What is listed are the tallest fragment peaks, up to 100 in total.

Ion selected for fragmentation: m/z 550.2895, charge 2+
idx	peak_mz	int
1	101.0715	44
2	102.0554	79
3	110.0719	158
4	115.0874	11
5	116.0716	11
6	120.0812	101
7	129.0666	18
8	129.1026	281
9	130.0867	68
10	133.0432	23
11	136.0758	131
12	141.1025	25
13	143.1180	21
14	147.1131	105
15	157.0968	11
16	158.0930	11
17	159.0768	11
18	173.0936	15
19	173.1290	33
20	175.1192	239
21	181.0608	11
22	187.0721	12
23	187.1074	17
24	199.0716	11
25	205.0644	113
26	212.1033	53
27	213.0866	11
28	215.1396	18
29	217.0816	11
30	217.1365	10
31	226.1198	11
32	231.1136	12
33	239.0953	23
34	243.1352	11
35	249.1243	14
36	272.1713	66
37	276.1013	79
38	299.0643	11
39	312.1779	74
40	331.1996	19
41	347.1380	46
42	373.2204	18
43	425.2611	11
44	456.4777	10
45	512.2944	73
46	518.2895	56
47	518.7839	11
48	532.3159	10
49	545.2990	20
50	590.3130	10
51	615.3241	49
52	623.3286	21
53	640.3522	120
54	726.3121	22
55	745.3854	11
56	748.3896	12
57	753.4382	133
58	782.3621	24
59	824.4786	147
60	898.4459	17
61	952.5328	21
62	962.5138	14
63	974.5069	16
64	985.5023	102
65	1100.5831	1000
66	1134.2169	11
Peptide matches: {"M[Oxidation]GAALQSIHR": "99%"}
Modifications: oxidation on M1
Theoretical neutral mass: 1098.5604 Da
Matched intensity: 35%
Bonds covered: 9 of 9
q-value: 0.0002
Protein match: Uncharacterized protein (Tb11.01.6790, Q381S1)
Protein's organism: Trypanosoma brucei
Residues the ladder does not order: none
Annotated peaks: 175.12 y1 | 312.18 y2 | 425.26 y3 | 512.29 y4 | 640.35 y5 | 753.44 y6 | 824.48 y7 | 952.53 y9 | 205.06 b2 | 276.10 b3 | 347.14 b4 | 158.09 y1-NH3 | 623.33 y5-NH3 | 212.10 b3-CH4SO | 518.29 precursor-CH4SO(2+) | 101.07 Q immonium | 110.07 H immonium

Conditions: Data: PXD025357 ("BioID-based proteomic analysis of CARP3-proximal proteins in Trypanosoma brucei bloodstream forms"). The sample analysed here came from Trypanosoma brucei. The sample: material: cells; time: bloodstream form. Protease: trypsin. Analysis was carried out on Q Exactive. The peak lists were processed by MaxQuant, which moves fragments of known charge to their 1+ m/z.